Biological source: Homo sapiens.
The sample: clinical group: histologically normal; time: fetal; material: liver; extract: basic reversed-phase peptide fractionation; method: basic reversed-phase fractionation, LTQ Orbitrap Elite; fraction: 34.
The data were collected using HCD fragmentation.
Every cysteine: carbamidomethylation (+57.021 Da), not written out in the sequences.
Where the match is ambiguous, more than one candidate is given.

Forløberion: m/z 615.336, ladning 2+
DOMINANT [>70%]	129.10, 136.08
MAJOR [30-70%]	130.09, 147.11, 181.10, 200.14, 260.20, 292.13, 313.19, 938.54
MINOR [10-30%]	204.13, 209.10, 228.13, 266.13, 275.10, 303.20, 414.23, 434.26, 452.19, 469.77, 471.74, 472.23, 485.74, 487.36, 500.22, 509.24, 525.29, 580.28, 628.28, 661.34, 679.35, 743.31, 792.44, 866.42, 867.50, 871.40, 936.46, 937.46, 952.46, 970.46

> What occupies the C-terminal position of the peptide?
K, that is, lysine.

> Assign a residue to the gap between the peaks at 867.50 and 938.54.
gap=71.04; residue=alanine (A); residue mass=71.04

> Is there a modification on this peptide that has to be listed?
Modifications to report: none.

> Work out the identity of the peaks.
y1 (147.11), y2 (260.20), y4 (487.36), y7 (867.50), y7^2 (434.26), y8 (938.54), y8^2 (469.77), b2 (292.13), b4 (500.22), b5 (628.28), b6 (743.31), b7 (871.40), b8^2 (485.74), y1-H2O (129.10), y1-NH3 (130.09), y9-NH3^2 (525.29), b2-NH3 (275.10), b8-H2O (952.46), a4 (472.23), AH internal (209.10), HQ internal (266.13), AHQD internal (452.19), HQDK internal (509.24), imm. Y (136.08)

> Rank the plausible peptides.
YQAHQDKVIK
Match probability: 0.99

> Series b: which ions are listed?
b2, b4, b5, b6, b7 and b8.